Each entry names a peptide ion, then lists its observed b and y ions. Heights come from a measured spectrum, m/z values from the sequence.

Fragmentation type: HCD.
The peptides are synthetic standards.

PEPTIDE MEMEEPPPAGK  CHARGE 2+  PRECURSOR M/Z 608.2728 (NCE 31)
(147.113 400) [y1]
(204.134 300) [y2]
(261.090 5801) [b2]
(275.171 300) [y3]
(283.668 200) [y6^2]
(372.224 1100) [y4]
(392.131 800) [b3]
(469.277 2600) [y5]
(521.173 400) [b4]
(566.330 10000) [y6]
(695.372 900) [y7]
(824.415 1200) [y8]
(955.455 2200) [y9]
(1084.498 400) [y10]

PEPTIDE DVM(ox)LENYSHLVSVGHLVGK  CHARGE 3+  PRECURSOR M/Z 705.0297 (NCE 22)
(215.103 2500) [b2]
(362.138 4500) [b3]
(475.222 1000) [b4]
(610.367 500) [y6]
(616.859 1000) [y12^2]
(698.391 1000) [y13^2]
(755.412 3501) [y14^2]
(796.468 2000) [y8]
(819.934 6499) [y15^2]
(876.476 10000) [y16^2]
(895.536 1000) [y9]
(949.993 8999) [y17^2]

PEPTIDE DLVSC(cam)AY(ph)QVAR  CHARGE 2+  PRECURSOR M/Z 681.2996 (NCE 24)
(175.119 800) [y1]
(229.118 6699) [b2]
(246.156 800) [y2]
(328.187 3101) [b3]
(345.224 400) [y3]
(415.219 1100) [b4]
(473.283 600) [y4]
(474.194 1600) [y7^2]
(517.710 4099) [y8^2]
(567.244 4299) [y9^2]
(575.249 100) [b5]
(623.786 300) [y10^2]
(646.286 200) [b6]
(716.313 1899) [y5]
(787.350 2600) [y6]
(889.316 200) [b7]
(947.380 2700) [y7]
(1017.375 300) [b8]
(1034.412 10000) [y8]
(1116.443 200) [b9]
(1133.481 1000) [y9]
(1187.480 100) [b10]

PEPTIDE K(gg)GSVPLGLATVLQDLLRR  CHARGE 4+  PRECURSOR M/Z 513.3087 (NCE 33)
(175.119 700) [y1]
(279.198 200) [y4^2]
(292.164 700) [b5^2]
(300.167 200) [b2]
(377.216 400) [b7^2]
(387.199 500) [b3]
(400.741 400) [y6^2]
(433.758 200) [b8^2]
(457.283 1801) [y7^2]
(486.267 5200) [b4]
(506.817 1700) [y8^2]
(522.323 600) [y14^3]
(557.341 4700) [y9^2]
(583.320 1000) [b5]
(592.859 7002) [y10^2]
(649.401 1400) [y11^2]
(677.912 10000) [y12^2]
(696.404 500) [b6]
(734.454 1801) [y13^2]
(753.425 3401) [b7]
(782.980 900) [y14^2]
(866.509 400) [b8]
(913.558 200) [y7]

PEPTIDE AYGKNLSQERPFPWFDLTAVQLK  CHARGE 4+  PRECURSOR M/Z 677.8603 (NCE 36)
(147.113 2000) [y1]
(235.108 2300) [b2]
(260.197 2900) [y2]
(292.129 500) [b3]
(330.208 300) [y6^2]
(383.200 2100) [b10^3]
(388.255 3101) [y3]
(420.224 600) [b4]
(487.324 4399) [y4]
(534.267 1700) [b5]
(558.361 7300) [y5]
(574.296 1700) [b10^2]
(622.823 800) [b11^2]
(647.351 1801) [b6]
(659.409 10000) [y6]
(696.357 9800) [b12^2]
(734.383 300) [b7]
(744.883 1400) [b13^2]
(772.493 3000) [y7]
(837.923 2600) [b14^2]
(887.520 5498) [y8]
(911.457 500) [b15^2]
(968.971 2200) [b16^2]
(1034.588 1100) [y9]
(1147.585 1000) [b10]
(1391.707 600) [b12]

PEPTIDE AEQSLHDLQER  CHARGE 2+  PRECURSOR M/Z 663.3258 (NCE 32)
(175.119 1700) [y1]
(201.087 2300) [b2]
(304.162 700) [y2]
(329.146 1400) [b3]
(399.199 2400) [y6^2]
(416.178 1500) [b4]
(432.220 1200) [y3]
(455.741 800) [y7^2]
(499.257 1400) [y8^2]
(529.262 300) [b5]
(545.304 4099) [y4]
(563.286 2000) [y9^2]
(627.807 1200) [y10^2]
(660.331 5698) [y5]
(666.321 700) [b6]
(781.348 1000) [b7]
(797.390 10000) [y6]
(894.432 400) [b8]
(910.474 3201) [y7]
(997.506 4900) [y8]
(1022.490 300) [b9]
(1125.565 1500) [y9]
(1151.533 300) [b10]

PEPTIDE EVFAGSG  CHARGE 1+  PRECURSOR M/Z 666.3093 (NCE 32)
(163.071 1500) [y2]
(220.093 2100) [y3]
(229.118 10000) [b2]
(291.130 1100) [y4]
(376.187 5298) [b3]
(438.198 2200) [y5]
(447.224 900) [b4]
(504.245 400) [b5]
(591.277 200) [b6]

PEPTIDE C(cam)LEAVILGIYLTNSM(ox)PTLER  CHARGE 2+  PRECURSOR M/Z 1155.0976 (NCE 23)
(175.119 1500) [y1]
(274.122 200) [b2]
(304.162 1899) [y2]
(403.165 800) [b3]
(417.246 500) [y3]
(474.202 1600) [b4]
(573.270 4700) [b5]
(615.346 10000) [y5]
(686.354 6099) [b6]
(762.381 2600) [y6]
(799.438 6602) [b7]
(849.413 2800) [y7]
(856.460 4900) [b8]
(963.456 4700) [y8]
(969.544 8599) [b9]
(1064.504 7002) [y9]
(1132.607 4600) [b10]
(1177.588 5098) [y10]
(1245.691 3000) [b11]
(1340.651 7300) [y11]
(1346.739 2100) [b12]
(1453.736 1600) [y12]
(1510.757 6001) [y13]
(1547.814 600) [b14]
(1623.841 1801) [y14]
(1694.849 900) [b15]
(1736.925 700) [y15]

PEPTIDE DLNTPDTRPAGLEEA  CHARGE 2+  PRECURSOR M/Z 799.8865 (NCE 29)
(219.098 500) [y2]
(229.118 3000) [b2]
(343.161 3401) [b3]
(348.140 400) [y3]
(444.209 3501) [b4]
(569.778 100) [b11^2]
(578.286 1899) [y11^2]
(628.810 600) [y12^2]
(686.336 1300) [y7]
(690.841 200) [b13^2]
(842.437 400) [y8]
(913.437 1000) [b8]
(943.484 3799) [y9]
(1058.511 700) [y10]
(1081.527 400) [b10]
(1138.549 600) [b11]
(1155.564 10000) [y11]
(1251.633 600) [b12]
(1256.612 1200) [y12]
(1370.655 500) [y13]
(1380.675 400) [b13]

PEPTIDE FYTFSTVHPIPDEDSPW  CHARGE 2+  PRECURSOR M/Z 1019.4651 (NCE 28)
(205.097 600) [y1]
(302.150 10000) [y2]
(311.139 700) [b2]
(389.182 800) [y3]
(412.187 400) [b3]
(845.331 1000) [y7]
(983.462 800) [b8]
(1055.468 200) [y9]
(1080.515 200) [b9]
(1192.527 200) [y10]
(1193.599 1200) [b10]
(1392.643 200) [y12]
(1405.679 200) [b12]
(1479.675 300) [y13]
(1534.721 100) [b13]
(1626.743 200) [y14]
(1649.748 500) [b14]
(1727.791 200) [y15]
(1736.780 1400) [b15]